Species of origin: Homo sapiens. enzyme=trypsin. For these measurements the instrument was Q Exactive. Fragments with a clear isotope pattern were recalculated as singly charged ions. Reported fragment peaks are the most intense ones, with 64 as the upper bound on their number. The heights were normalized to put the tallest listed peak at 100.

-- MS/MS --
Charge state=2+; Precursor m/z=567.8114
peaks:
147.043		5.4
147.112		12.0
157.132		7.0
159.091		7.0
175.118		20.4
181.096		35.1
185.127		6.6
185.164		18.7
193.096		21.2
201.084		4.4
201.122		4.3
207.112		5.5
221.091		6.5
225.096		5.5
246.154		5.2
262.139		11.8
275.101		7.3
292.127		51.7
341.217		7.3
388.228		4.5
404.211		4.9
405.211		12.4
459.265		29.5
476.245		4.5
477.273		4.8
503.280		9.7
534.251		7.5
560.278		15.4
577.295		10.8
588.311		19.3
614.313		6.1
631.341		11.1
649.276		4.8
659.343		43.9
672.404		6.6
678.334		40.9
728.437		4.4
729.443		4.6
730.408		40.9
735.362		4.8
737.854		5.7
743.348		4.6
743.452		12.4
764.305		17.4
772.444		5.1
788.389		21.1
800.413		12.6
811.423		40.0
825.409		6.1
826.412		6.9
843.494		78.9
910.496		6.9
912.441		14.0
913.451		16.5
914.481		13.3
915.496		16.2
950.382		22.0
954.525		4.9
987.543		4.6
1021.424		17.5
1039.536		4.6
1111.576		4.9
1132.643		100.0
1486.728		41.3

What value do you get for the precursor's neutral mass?
A neutral mass of 1133.608 Da follows from (m/z − 1.00728) × 2.

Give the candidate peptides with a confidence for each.
YQLVQVEQK (prob. 99%)

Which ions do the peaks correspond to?
147.112 = y1, 404.211 = y3, 503.280 = y4, 631.341 = y5, 730.408 = y6, 843.494 = y7, 292.127 = b2, 405.211 = b3, 614.313 = y5-NH3, 954.525 = y8-NH3, 477.273 = y8-H2O 2+, 275.101 = b2-NH3, 341.217 = int QLV

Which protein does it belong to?
Nucleolar RNA helicase 2 (DDX21, Q9NR30), residues 547 to 555.

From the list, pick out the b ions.
b2 and b3.

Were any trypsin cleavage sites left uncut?
None.